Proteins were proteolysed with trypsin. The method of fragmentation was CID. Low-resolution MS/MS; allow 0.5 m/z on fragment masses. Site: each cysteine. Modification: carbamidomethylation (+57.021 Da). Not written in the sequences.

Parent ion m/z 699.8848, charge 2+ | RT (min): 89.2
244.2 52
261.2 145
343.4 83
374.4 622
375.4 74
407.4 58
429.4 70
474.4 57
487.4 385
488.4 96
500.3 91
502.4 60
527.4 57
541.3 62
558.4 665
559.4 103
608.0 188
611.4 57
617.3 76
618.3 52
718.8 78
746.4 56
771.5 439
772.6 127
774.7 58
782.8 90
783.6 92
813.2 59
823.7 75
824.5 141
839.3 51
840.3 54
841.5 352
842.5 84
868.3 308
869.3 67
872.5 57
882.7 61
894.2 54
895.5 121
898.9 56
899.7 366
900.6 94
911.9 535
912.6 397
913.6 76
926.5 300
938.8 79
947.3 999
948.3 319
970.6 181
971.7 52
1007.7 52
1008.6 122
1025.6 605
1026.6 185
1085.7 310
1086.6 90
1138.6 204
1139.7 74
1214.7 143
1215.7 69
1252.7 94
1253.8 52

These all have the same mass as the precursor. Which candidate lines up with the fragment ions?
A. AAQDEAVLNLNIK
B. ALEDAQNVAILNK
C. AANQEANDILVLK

B. Matched b and y ions by option: 8 for A, 17 for B and 3 for C.

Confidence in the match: 99%
Peak labels: 244.2 (y(2)-NH3+) | 261.2 (y(2)+) | 374.4 (y(3)+) | 375.4 (y(3)+ iso1) | 429.4 (b(4)+) | 487.4 (y(4)+) | 488.4 (y(4)+ iso1) | 500.3 (b(5)+) | 541.3 (y(5)-NH3+) | 558.4 (y(5)+) | 559.4 (y(5)+ iso1) | 608.0 (y(11)++) | 611.4 (b(6)-NH3+) | 771.5 (y(7)+) | 772.6 (y(7)+ iso1) | 824.5 (b(8)-NH3+) | 841.5 (b(8)+) | 842.5 (b(8)+ iso1) | 882.7 (y(8)-NH3+) | 895.5 (b(9)-NH3+) | 899.7 (y(8)+) | 900.6 (y(8)+ iso1) | 912.6 (b(9)+) | 913.6 (b(9)+ iso1) | 970.6 (y(9)+) | 971.7 (y(9)+ iso1) | 1007.7 (b(10)-H2O+) | 1008.6 (b(10)-NH3+) | 1025.6 (b(10)+) | 1026.6 (b(10)+ iso1) | 1085.7 (y(10)+) | 1086.6 (y(10)+ iso1) | 1138.6 (b(11)+) | 1139.7 (b(11)+ iso1) | 1214.7 (y(11)+) | 1215.7 (y(11)+ iso1) | 1252.7 (b(12)+) | 1253.8 (b(12)+ iso1)